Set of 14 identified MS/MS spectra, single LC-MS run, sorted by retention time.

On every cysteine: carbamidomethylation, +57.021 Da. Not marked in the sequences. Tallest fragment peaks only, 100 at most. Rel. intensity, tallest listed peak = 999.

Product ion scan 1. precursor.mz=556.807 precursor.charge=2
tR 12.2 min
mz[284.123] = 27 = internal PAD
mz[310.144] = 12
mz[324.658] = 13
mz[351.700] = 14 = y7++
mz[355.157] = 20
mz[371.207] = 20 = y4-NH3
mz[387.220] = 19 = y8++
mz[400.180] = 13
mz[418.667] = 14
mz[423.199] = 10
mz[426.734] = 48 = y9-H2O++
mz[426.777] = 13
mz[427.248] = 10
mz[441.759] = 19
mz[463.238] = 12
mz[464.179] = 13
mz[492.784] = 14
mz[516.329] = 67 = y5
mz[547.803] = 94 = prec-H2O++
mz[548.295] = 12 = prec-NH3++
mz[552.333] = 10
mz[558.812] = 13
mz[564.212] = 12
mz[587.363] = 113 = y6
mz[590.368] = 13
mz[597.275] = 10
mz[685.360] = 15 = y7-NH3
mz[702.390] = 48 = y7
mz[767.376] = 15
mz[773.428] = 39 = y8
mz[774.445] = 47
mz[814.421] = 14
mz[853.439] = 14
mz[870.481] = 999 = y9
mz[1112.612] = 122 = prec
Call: ELPADAKGGVR 99%

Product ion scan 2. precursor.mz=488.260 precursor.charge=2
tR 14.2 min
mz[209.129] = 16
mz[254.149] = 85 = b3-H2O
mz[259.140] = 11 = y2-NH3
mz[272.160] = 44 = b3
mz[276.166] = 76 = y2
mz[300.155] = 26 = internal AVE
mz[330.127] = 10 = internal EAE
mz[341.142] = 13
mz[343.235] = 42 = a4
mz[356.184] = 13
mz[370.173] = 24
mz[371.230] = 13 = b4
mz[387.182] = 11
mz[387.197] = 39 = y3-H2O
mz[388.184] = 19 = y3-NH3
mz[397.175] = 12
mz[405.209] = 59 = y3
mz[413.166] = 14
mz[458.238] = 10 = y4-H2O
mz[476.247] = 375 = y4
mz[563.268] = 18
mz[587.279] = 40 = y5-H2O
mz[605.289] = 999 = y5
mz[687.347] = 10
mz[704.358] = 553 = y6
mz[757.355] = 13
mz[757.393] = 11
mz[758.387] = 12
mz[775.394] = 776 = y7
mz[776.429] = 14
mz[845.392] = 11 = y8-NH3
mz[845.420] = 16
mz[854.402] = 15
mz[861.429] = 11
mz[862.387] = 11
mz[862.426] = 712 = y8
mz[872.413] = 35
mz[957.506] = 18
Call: LSAVEAETR 99%

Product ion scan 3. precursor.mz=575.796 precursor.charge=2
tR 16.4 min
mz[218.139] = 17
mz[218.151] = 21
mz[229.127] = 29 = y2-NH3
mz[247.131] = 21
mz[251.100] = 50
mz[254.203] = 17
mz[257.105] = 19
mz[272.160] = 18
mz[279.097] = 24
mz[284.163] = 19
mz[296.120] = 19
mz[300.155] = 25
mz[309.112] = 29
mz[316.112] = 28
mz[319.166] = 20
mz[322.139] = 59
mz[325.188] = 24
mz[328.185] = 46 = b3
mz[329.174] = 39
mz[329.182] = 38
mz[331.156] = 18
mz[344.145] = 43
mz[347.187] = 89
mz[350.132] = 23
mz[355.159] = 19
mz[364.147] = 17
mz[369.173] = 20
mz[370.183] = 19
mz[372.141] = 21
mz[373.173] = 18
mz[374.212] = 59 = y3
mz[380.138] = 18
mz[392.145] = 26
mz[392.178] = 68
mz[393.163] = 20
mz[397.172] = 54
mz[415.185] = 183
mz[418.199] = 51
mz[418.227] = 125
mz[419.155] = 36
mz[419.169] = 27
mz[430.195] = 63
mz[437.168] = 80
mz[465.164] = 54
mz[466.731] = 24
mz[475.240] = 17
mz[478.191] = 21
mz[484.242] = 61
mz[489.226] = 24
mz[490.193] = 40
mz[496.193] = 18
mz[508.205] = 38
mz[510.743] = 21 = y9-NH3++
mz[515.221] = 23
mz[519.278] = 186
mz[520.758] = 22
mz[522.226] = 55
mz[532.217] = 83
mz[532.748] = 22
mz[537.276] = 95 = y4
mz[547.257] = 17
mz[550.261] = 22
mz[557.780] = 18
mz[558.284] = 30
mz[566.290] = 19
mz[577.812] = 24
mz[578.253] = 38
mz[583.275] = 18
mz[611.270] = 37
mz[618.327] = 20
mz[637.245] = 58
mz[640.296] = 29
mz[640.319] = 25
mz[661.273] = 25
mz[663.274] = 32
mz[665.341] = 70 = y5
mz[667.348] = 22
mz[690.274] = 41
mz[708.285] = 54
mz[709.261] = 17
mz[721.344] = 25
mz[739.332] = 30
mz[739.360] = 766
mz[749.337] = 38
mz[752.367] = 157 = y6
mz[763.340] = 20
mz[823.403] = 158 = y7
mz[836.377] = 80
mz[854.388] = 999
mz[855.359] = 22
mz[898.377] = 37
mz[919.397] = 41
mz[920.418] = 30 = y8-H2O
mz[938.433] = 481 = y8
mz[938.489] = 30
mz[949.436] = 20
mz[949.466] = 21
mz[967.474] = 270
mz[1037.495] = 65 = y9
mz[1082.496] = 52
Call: LVDASQYQAR 99%

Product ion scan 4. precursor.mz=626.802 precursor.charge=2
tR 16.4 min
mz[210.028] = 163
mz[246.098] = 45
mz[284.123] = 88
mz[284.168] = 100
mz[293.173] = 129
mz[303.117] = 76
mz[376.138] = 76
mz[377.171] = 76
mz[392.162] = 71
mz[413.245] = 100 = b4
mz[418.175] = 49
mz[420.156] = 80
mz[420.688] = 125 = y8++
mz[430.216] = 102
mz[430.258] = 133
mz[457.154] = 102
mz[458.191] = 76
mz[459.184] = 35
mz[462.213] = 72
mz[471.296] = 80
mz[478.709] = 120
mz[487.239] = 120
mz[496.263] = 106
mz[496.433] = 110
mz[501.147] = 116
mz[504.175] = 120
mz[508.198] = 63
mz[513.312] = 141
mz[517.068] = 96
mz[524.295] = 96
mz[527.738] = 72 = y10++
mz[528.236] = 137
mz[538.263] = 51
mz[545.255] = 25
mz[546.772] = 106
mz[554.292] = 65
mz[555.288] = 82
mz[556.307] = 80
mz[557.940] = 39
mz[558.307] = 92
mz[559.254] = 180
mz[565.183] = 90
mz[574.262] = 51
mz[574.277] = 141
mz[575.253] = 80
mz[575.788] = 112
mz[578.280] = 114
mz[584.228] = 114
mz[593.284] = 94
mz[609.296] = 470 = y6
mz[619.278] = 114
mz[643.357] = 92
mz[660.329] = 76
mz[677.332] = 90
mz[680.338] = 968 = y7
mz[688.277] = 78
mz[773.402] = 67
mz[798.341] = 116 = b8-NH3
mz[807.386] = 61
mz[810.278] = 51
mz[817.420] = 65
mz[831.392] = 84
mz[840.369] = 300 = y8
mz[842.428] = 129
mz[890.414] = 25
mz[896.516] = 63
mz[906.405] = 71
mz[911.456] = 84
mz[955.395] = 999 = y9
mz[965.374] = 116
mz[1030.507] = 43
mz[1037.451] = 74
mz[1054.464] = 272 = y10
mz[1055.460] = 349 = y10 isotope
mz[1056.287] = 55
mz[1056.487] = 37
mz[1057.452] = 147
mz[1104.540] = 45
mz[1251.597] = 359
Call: VVVDCANGAGYK 90%

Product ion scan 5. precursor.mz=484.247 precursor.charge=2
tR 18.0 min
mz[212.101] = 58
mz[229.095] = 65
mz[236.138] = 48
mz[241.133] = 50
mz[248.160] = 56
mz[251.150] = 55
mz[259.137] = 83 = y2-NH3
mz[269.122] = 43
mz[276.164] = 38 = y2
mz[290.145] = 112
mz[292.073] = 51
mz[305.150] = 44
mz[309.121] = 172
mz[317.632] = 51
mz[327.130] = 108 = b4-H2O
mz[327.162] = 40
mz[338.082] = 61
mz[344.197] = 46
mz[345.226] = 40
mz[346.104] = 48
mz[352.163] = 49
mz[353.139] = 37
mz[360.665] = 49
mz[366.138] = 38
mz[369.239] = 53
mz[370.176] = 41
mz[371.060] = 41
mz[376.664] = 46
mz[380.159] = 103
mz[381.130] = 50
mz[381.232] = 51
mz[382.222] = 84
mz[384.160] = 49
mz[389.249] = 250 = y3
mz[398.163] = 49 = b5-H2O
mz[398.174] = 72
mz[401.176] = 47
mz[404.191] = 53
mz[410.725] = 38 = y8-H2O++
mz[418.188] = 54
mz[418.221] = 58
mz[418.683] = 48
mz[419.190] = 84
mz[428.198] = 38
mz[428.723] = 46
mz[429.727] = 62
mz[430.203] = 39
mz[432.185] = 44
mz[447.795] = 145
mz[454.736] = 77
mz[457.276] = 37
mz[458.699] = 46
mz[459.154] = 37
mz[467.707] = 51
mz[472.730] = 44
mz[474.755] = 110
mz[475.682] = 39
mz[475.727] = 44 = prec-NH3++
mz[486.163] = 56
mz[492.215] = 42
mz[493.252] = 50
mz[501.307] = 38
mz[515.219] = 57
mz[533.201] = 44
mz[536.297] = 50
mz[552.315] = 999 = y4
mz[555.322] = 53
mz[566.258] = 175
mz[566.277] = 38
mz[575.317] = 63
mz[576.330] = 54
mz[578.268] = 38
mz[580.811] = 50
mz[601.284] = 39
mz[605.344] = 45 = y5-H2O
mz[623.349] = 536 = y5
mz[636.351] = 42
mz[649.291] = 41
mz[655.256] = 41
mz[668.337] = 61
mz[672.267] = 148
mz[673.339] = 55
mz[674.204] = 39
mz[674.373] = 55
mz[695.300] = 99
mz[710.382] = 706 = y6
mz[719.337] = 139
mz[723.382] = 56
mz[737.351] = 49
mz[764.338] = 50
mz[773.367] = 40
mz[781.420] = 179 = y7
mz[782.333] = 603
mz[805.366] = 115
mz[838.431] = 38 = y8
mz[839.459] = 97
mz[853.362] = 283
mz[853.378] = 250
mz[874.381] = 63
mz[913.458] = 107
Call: EGASAYLTR 99%
Probably co-isolated: LASEFEDR (2+, m/z 483.73): y2 290.145, y4 566.258, y5 695.300, y6 782.333, y7 853.362

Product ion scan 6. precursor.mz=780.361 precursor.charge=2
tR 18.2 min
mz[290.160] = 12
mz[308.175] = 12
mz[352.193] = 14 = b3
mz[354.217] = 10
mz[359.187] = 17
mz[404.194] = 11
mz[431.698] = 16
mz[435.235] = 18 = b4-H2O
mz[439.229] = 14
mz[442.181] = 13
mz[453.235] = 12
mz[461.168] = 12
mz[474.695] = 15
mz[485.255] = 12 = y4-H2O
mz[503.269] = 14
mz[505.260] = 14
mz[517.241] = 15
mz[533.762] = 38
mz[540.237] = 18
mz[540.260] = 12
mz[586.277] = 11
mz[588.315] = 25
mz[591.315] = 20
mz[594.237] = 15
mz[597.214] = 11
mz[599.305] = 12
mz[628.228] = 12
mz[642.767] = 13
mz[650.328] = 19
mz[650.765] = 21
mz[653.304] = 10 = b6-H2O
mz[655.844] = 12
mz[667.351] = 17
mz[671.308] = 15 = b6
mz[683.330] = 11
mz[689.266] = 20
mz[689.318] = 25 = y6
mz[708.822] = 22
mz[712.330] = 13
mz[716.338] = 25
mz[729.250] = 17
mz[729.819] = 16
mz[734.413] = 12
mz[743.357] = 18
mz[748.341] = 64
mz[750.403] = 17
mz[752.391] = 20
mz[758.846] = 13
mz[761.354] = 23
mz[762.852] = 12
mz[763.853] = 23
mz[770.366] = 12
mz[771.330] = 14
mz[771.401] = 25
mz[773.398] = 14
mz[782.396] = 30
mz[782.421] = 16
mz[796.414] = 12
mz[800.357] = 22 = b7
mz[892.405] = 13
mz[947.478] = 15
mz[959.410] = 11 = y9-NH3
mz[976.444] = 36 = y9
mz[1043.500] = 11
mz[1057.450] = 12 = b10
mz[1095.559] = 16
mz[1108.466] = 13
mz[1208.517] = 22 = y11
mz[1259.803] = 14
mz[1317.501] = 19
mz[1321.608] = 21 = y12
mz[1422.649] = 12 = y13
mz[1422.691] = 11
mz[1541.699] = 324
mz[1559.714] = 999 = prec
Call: HTLTMSEAADEAQR 90%

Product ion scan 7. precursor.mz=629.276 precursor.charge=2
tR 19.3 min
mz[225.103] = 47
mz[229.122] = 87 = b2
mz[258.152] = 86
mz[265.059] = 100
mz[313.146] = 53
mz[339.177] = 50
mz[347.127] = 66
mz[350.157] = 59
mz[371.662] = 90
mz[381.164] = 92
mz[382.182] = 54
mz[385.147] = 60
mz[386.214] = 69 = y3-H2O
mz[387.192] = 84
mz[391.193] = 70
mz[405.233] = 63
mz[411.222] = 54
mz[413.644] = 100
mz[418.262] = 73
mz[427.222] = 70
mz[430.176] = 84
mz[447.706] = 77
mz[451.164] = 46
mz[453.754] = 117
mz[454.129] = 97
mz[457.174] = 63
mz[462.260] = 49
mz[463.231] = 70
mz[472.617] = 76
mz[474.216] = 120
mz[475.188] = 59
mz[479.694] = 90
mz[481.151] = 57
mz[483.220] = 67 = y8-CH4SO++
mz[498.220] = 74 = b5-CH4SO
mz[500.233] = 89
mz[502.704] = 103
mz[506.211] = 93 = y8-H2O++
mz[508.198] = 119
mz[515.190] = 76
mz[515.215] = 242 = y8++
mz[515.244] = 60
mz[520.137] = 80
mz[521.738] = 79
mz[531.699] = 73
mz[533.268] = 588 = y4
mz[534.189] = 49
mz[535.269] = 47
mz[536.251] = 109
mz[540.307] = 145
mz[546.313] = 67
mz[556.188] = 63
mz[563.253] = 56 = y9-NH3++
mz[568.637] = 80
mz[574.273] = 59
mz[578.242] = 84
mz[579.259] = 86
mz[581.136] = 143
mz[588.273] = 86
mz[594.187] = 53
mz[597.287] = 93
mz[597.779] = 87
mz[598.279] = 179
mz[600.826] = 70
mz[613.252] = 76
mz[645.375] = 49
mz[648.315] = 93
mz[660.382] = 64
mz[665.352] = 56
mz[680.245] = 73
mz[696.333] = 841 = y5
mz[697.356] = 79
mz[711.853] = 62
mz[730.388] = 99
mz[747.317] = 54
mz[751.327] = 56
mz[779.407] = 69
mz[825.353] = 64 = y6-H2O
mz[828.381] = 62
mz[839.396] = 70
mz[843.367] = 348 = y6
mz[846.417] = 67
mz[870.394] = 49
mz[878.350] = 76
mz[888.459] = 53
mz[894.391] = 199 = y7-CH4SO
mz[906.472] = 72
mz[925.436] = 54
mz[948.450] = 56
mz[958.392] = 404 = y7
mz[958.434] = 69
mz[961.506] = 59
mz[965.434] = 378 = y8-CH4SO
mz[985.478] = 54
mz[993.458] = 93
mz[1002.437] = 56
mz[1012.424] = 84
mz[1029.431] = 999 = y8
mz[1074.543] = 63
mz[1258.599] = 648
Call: DIADM[+15.9949]YEQTR 99%

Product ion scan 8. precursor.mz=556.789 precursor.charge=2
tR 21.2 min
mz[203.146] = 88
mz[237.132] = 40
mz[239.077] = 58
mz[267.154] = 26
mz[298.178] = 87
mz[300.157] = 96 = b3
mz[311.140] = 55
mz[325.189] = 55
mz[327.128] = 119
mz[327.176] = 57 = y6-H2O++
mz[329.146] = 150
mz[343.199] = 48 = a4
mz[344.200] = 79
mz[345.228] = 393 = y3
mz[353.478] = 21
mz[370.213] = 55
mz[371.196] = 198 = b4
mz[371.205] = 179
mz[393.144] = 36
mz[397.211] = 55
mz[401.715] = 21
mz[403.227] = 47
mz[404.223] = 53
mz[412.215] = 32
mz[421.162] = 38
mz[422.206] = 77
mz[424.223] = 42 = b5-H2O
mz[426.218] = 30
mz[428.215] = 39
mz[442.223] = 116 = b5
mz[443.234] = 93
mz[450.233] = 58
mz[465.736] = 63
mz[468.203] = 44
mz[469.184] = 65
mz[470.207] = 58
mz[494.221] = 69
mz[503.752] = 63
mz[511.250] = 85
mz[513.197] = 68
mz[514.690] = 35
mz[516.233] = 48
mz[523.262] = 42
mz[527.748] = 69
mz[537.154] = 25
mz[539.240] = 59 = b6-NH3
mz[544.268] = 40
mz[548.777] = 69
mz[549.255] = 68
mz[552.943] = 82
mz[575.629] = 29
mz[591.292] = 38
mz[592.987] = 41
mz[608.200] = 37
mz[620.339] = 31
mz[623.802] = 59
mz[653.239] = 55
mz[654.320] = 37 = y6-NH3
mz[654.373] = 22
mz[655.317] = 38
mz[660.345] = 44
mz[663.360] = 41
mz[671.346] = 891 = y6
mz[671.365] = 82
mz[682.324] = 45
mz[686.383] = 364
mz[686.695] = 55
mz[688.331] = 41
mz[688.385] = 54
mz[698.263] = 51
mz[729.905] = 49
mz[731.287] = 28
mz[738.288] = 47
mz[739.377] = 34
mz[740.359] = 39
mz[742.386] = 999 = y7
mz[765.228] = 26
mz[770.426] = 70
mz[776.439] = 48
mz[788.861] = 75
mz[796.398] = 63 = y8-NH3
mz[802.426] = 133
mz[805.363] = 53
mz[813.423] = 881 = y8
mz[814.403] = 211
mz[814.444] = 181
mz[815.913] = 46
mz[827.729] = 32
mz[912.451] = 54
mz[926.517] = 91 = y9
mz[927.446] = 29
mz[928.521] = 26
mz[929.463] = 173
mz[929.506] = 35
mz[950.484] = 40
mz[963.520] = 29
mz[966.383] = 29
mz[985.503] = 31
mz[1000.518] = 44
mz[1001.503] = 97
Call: DAIAANPDIGR 99%

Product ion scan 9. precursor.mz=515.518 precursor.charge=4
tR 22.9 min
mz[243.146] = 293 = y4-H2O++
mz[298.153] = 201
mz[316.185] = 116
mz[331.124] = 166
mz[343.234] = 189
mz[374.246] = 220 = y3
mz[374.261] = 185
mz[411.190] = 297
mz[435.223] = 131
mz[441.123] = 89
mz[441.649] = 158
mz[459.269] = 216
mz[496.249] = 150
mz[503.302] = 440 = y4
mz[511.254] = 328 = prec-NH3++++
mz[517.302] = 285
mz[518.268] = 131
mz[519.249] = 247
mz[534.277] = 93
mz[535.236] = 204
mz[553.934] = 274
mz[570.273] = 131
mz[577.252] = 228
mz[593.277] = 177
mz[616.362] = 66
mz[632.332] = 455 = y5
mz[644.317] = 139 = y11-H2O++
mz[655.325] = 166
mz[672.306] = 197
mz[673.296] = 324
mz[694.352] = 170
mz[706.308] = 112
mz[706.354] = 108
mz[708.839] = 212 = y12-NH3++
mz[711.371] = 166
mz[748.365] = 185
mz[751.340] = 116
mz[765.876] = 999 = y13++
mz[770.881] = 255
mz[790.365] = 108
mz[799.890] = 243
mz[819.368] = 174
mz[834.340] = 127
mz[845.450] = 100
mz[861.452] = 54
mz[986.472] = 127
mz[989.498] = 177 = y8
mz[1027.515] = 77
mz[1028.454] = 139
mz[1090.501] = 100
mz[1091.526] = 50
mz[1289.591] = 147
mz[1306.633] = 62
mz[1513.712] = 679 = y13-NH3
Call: TIWKPQTNTELDEEKAR 90%

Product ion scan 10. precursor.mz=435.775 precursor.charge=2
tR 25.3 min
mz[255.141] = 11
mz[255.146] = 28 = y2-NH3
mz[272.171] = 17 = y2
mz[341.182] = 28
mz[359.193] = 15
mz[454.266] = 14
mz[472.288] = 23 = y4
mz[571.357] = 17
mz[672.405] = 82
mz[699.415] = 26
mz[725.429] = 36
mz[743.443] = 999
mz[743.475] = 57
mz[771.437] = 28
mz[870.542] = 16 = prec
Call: LTLASLPR 90%

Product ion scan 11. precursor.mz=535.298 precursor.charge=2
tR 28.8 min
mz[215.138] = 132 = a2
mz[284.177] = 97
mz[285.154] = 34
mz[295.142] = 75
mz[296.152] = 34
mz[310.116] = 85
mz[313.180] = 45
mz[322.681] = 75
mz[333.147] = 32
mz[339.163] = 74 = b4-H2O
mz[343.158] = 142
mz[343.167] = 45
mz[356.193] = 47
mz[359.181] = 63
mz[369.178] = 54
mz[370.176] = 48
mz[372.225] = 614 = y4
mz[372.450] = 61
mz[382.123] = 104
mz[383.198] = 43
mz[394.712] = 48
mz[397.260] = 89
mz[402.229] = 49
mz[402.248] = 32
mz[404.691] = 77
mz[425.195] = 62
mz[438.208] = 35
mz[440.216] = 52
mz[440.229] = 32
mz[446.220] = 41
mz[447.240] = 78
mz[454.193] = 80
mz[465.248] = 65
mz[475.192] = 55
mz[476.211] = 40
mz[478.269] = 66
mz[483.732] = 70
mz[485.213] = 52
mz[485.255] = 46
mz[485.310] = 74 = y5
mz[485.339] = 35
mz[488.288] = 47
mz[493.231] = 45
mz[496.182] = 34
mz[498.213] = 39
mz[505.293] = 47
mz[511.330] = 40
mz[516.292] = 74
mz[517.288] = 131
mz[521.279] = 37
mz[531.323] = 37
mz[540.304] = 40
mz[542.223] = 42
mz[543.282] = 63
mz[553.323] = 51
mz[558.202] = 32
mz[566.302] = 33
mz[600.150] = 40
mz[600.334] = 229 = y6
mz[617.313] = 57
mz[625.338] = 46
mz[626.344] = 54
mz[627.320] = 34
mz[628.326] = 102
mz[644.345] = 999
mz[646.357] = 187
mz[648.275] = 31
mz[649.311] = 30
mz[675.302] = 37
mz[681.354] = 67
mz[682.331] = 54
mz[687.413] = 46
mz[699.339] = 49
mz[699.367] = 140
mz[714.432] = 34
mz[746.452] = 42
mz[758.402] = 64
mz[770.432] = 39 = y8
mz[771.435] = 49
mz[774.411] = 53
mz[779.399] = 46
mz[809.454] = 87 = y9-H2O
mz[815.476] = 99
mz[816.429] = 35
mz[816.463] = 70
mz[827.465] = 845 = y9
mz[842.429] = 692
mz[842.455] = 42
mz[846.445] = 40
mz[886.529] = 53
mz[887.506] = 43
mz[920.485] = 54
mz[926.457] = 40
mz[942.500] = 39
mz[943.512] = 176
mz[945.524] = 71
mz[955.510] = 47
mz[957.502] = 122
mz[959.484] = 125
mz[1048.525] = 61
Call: LEGGLDLPAGK 99%

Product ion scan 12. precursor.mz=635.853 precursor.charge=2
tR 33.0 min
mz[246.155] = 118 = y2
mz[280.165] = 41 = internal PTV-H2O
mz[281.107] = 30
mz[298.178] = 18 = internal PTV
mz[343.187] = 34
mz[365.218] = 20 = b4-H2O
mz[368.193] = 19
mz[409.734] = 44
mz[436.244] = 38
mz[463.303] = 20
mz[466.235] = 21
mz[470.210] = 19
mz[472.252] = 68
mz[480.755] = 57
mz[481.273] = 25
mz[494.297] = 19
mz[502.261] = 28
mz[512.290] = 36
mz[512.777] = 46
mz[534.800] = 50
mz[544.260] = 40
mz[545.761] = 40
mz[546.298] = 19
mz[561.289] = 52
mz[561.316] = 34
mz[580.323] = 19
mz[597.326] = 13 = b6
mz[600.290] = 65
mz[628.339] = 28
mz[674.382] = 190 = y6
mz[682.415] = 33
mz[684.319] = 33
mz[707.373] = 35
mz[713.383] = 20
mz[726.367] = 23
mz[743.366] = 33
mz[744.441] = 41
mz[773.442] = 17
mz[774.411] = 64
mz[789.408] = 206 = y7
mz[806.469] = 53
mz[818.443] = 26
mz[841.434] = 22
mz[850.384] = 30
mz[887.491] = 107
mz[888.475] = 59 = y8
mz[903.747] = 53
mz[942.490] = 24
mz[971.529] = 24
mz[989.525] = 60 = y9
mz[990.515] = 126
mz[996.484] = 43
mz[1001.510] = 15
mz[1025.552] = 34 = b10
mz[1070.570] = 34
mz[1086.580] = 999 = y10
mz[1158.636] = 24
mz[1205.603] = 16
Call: IAPTVDLTVDAR 99%

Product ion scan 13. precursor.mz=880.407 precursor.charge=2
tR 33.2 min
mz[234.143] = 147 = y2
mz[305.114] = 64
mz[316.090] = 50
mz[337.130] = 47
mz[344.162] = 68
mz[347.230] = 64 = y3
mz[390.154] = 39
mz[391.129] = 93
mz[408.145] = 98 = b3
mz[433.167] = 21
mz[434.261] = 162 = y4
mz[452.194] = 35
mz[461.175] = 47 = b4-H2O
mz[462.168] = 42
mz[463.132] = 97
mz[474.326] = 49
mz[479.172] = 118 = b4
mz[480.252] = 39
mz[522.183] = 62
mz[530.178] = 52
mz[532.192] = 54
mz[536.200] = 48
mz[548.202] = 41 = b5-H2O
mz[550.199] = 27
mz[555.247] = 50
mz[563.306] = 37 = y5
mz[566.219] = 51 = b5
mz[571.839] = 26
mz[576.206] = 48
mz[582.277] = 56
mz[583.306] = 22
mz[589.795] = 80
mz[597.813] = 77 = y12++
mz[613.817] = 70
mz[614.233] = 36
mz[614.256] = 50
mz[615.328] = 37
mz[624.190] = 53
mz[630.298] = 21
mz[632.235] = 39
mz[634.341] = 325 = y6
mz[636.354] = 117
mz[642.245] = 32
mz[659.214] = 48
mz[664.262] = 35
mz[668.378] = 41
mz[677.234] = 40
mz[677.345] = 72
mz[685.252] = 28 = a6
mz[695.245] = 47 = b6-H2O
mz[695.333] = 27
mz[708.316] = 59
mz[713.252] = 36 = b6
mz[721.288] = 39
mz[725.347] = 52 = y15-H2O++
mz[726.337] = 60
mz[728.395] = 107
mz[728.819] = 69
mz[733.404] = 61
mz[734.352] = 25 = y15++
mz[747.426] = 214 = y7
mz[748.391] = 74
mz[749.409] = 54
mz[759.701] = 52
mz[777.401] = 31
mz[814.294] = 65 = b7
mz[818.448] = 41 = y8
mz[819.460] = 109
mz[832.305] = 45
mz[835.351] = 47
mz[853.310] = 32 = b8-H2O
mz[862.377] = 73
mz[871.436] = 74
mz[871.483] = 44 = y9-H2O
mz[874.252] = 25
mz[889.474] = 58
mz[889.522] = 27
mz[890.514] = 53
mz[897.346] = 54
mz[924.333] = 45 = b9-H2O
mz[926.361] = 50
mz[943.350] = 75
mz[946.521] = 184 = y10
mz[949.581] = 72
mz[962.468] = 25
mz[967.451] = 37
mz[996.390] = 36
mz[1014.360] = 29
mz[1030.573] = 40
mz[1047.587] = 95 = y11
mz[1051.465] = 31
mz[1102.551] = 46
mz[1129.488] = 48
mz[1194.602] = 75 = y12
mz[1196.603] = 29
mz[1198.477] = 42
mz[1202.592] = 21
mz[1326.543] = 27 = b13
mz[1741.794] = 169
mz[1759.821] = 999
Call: EYDASM[+15.9949]TGAALAESISK 99%

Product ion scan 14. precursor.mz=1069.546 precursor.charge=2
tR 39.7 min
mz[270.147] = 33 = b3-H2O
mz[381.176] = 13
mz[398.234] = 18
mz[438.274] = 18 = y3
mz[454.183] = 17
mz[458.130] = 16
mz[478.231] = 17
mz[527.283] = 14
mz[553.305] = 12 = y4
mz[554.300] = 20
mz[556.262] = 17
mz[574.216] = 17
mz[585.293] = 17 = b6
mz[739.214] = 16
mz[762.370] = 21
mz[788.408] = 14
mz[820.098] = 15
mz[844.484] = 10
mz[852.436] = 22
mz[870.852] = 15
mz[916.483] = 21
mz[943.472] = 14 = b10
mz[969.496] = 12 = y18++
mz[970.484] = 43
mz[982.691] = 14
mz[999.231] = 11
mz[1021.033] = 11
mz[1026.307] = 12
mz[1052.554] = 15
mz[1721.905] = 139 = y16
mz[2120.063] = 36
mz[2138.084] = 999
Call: VTSEPASGLTALTEDLDYKK 90%

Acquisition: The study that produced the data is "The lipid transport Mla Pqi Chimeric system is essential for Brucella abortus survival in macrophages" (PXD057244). The sample was prepared from Brucella abortus. Digest: trypsin. Instrument used: timsTOF Pro.